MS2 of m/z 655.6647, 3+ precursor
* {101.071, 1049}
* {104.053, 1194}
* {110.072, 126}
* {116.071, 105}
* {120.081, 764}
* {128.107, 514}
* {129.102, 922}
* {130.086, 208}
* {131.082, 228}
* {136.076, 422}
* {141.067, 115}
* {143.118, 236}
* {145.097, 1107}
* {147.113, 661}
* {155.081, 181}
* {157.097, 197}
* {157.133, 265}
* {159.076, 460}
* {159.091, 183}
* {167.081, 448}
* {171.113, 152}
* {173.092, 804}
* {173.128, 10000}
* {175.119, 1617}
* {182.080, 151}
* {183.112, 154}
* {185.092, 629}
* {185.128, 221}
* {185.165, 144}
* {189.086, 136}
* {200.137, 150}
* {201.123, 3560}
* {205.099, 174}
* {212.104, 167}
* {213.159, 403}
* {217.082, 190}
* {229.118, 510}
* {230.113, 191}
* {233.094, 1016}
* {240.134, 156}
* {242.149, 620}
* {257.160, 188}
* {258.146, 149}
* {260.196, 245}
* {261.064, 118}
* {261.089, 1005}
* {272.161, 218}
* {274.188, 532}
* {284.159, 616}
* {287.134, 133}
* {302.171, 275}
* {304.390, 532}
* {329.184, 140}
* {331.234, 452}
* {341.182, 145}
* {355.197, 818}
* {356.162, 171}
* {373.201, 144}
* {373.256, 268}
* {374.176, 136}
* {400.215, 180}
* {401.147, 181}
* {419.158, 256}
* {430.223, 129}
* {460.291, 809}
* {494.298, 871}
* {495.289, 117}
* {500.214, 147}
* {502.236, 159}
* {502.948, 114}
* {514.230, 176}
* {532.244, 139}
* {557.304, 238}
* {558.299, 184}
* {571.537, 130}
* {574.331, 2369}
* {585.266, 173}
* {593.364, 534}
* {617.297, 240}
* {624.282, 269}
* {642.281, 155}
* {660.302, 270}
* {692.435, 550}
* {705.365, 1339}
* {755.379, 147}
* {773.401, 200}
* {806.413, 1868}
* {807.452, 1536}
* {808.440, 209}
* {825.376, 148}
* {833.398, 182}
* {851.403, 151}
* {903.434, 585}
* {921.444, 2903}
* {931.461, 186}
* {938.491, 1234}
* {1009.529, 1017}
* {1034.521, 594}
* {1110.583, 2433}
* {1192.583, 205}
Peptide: EMIQTGISAIDTMNSVVR - 0.99
PTMs: none; Molecular formula: C81H141N23O29S2; Calculated monoisotopic mass: 1963.9707 Da; Mass error: +0.8 ppm; Share of listed intensity explained: 34%; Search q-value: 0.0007; Measured neutral mass: 1963.972 Da
Labelled peaks:
| m/z | ion |
|---|---|
| 101.07 | imm Q |
| 104.05 | imm M |
| 175.12 | y1 |
| 233.09 | a2 |
| 240.13 | int(GIS-H2O) |
| 257.16 | y2-NH3 |
| 258.15 | int(GIS) |
| 261.09 | b2 |
| 272.16 | int(TGI) |
| 274.19 | y2 |
| 287.13 | int(QTG) |
| 329.18 | int(GISA) |
| 356.16 | b3-H2O |
| 373.26 | y3 |
| 374.18 | b3 |
| 460.29 | y4 |
| 502.24 | b4 |
| 557.30 | y5-NH3 |
| 574.33 | y5 |
| 585.27 | b5-H2O |
| 642.28 | b6-H2O |
| 660.30 | b6 |
| 705.37 | y6 |
| 755.38 | b7-H2O |
| 773.40 | b7 |
| 806.41 | y7 |
| 903.43 | y8-H2O |
| 921.44 | y8 |
| 931.46 | b9 |
| 1034.52 | y9 |
| 1192.58 | y11 |
Probable co-eluting peptide: TVTAMDVVYALK [z=2] - y1 147.11, b2 201.12, y2 260.20, b3 302.17, y3 331.23, y4 494.30, y5 593.36, y6 692.44, y10 1110.58

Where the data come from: The analysed material came from Prorocentrum donghaiense. Experimental condition: material: cells (field phytoplankton); setting: coastal sea, dinoflagellate bloom area; extract: tryptic peptides, high-pH reversed-phase fraction. Cleaved with trypsin. Run on Q Exactive HF, fragmented with HCD.